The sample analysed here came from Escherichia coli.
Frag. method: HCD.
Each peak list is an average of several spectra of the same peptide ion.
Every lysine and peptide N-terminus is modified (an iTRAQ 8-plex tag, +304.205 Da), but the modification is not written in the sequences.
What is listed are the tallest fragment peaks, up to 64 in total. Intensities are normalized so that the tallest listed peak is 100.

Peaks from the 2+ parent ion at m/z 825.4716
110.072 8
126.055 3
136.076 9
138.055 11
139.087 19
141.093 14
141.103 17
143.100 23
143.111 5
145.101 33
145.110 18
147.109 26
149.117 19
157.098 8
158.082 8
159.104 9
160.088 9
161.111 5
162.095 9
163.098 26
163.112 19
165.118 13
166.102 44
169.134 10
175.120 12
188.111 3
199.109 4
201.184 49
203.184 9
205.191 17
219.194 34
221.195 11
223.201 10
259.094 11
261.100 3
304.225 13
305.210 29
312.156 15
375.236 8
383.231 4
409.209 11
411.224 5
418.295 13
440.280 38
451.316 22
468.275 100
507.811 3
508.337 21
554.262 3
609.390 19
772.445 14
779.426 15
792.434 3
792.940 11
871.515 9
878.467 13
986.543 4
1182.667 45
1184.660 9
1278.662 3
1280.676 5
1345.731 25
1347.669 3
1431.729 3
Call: YPVDVYTGK
Probability: 0.99
Order taken from the database: P2-V3
Fragment ions:
468.275 b1
1182.667 y8
440.280 a1
305.210 whole tag
451.316 y1
508.337 y2
609.390 y3
779.426 b4
312.156 internal-PVD
772.445 y4
871.515 y5
136.076 immonium Y
411.224 internal-PVDV
986.543 y6